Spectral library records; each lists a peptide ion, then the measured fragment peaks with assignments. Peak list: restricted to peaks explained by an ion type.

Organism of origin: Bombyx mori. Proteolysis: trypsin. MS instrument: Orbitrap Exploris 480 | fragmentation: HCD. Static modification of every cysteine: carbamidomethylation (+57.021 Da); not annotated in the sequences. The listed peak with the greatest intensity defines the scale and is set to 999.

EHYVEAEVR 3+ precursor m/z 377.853
{136.076, 999} <immonium Y>
{158.092, 69} <y1-NH3>
{175.119, 345} <y1>
{249.098, 61} <b2-H2O>
{267.109, 73} <b2>
{274.187, 93} <y2>
{385.216, 45} <y3-H2O>
{403.225, 40} <y3>
{412.157, 31} <b3-H2O>
{430.172, 103} <b3>
{474.267, 57} <y4>
Estimated confidence: 99%

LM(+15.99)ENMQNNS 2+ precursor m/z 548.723
{197.128, 239} <b2-CH4SO>
{202.082, 402} <y2-H2O>
{203.066, 777} <y2-NH3>
{220.093, 464} <y2>
{261.126, 999} <b2>
{316.124, 169} <y3-H2O>
{317.109, 439} <y3-NH3>
{357.123, 155} <int ENM-H2O>
{373.117, 380} <int M(+15.99)EN-H2O>
{375.132, 187} <int ENM>
{390.168, 305} <b3>
{391.126, 330} <int M(+15.99)EN>
{476.216, 153} <a4>
{487.184, 188} <b4-NH3>
{504.214, 908} <b4>
{522.170, 268} <int M(+15.99)ENM>
{571.257, 271} <b5-CH4SO>
{618.233, 180} <b5-NH3>
{635.254, 640} <b5>
Estimated confidence: 99%

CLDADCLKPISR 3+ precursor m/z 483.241
{159.077, 165} <int DA-CO>
{175.122, 117} <y1>
{183.150, 68} <int PI-CO>
{187.072, 139} <int DA>
{211.145, 47} <int PI>
{242.186, 47} <int LK>
{245.125, 39} <y2-NH3>
{246.127, 904} <a2>
{262.152, 71} <y2>
{274.123, 90} <b2>
{276.065, 73} <int DC>
{298.178, 43} <int PIS>
{302.099, 74} <int DAD>
{347.103, 63} <int ADC>
{375.235, 49} <y3>
{389.150, 74} <b3>
{454.276, 40} <y4-H2O>
{462.129, 61} <int DADC>
{472.289, 999} <y4>
{494.766, 84} <y8²⁺>
{530.286, 98} <y9²⁺>
{575.217, 76} <b5>
{583.364, 34} <y5-NH3>
{587.799, 250} <y10²⁺>
{600.384, 385} <y5>
{644.339, 52} <y11²⁺>
{713.467, 170} <y6>
{873.498, 90} <y7>
{988.523, 72} <y8>
Estimated confidence: 99%

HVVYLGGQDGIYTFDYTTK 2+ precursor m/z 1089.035
{209.140, 999} <a2>
{230.149, 43} <y2-H2O>
{237.135, 938} <b2>
{248.161, 130} <y2>
{249.160, 53} <int YL-CO>
{263.139, 115} <int VY>
{277.155, 70} <int YL>
{318.193, 493} <b3-H2O>
{336.203, 447} <b3>
{349.209, 124} <y3>
{362.208, 47} <int VVY>
{364.152, 44} <int TFD>
{499.268, 273} <b4>
{512.272, 172} <y4>
{527.216, 61} <int YTFD>
{584.359, 76} <a5>
{612.353, 173} <b5>
{627.300, 140} <y5>
{669.377, 63} <b6>
{726.393, 37} <b7>
{774.368, 172} <y6>
{854.452, 38} <b8>
{875.416, 186} <y7>
{969.482, 82} <b9>
{1026.510, 149} <b10>
{1038.478, 222} <y8>
{1139.588, 156} <b11>
{1208.583, 208} <y10>
{1302.656, 75} <b12>
{1323.615, 81} <y11>
{1508.701, 97} <y13>
{1565.717, 330} <y14>
{1678.813, 132} <y15>
{1841.864, 165} <y16>
{1940.936, 218} <y17>
Estimated confidence: 99%